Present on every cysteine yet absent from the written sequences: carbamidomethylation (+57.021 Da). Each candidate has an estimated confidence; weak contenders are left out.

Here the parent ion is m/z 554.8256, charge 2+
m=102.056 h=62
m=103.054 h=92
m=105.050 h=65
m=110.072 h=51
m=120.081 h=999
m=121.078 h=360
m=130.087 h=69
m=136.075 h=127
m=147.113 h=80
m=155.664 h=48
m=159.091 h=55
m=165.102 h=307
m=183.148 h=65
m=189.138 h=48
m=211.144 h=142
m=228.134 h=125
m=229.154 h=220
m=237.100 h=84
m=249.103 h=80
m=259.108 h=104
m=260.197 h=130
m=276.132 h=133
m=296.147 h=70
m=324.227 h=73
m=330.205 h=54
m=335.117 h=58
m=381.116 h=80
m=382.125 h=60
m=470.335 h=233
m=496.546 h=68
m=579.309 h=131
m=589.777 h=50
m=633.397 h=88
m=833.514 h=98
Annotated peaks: 147.113 -> y_1, 260.197 -> y_2, 470.335 -> y_4, 633.397 -> y_5, 833.514 -> y_7, 276.132 -> b_2, 130.087 -> y_1-NH3, 259.108 -> b_2-NH3, 183.148 -> internal PI-CO, 211.144 -> internal PI, 324.227 -> internal PII, 120.081 -> F immonium, 136.075 -> Y immonium
Call: FQTVYPIIK
Match probability: 0.99
Close rivals: none found
Chemical formula: C55H85N11O13 | Calculated monoisotopic mass: 1107.6328 Da | Mass error: +3.4 ppm | Matched intensity: 52% | Bonds covered: 5 of 8 | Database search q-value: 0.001 | Protein: Uncharacterized protein (LOC112288944, A0A2K1JV90) | Position in protein: 393-401 | Protein's organism: Physcomitrium patens

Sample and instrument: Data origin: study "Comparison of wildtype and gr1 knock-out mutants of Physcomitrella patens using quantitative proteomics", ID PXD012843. Source organism: Physcomitrium patens. Proteins were subjected to digestion with trypsin. Acquired on Q Exactive with HCD.